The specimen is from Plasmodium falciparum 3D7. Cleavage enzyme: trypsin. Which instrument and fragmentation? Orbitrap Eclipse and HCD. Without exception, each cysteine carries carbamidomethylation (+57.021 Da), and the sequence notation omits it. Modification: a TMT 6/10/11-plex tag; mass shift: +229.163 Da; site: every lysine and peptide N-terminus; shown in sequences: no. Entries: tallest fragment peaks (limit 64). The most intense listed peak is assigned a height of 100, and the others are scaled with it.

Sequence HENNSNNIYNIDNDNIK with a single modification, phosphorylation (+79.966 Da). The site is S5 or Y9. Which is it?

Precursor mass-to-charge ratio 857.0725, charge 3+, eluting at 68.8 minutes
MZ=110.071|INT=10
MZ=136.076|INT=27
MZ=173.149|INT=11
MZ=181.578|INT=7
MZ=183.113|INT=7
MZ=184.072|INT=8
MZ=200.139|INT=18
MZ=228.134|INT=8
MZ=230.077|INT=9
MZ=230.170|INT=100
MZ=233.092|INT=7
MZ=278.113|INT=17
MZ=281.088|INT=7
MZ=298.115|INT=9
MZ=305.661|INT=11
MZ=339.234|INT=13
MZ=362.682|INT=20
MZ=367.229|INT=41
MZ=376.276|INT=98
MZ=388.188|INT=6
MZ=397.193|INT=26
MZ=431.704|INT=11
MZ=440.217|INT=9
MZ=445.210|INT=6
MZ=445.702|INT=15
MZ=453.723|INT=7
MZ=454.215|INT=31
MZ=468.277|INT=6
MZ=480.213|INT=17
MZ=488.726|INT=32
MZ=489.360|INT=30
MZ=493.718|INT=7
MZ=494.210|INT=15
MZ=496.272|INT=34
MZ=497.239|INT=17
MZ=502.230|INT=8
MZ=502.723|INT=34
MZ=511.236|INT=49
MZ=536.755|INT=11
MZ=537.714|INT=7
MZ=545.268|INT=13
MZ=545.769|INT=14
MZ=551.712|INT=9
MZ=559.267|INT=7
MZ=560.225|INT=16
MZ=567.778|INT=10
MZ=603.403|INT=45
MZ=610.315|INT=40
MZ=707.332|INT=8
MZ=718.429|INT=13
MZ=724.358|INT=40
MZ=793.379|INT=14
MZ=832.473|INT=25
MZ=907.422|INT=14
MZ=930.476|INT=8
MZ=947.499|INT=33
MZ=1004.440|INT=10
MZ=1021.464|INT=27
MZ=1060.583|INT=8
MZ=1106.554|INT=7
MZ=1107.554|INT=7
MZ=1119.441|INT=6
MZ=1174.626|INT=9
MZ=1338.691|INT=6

The modification sits at S5, so the peptide is HENNS[+79.9663]NNIYNIDNDNIK. When tested against b7(2+) at 560.225 and b7 at 1119.441, the placement at S5 holds and the placement at Y9 does not.

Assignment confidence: 0.99
Ions assigned: imm(H) = 110.071, imm(Y) = 136.076, int(NI-28) = 200.139, int(NI) = 228.134, int(DN) = 230.077, whole tag = 230.170, int(YN) = 278.113, b3(2+) = 305.661, a1 = 339.234, b4(2+) = 362.682, b1 = 367.229, y1 = 376.276, b5-98(2+) = 397.193, b6-98(2+) = 454.215, a2 = 468.277, y2 = 489.360, b2 = 496.272, b7-98(2+) = 511.236, b7-17(2+) = 551.712, b7(2+) = 560.225, b8-98(2+) = 567.778, y3 = 603.403, b3 = 610.315, b4-17 = 707.332, y4 = 718.429, b4 = 724.358, b5-98 = 793.379, y5 = 832.473, b6-98 = 907.422, y6-17 = 930.476, y6 = 947.499, b7-98 = 1021.464, y7 = 1060.583, b7 = 1119.441, y8 = 1174.626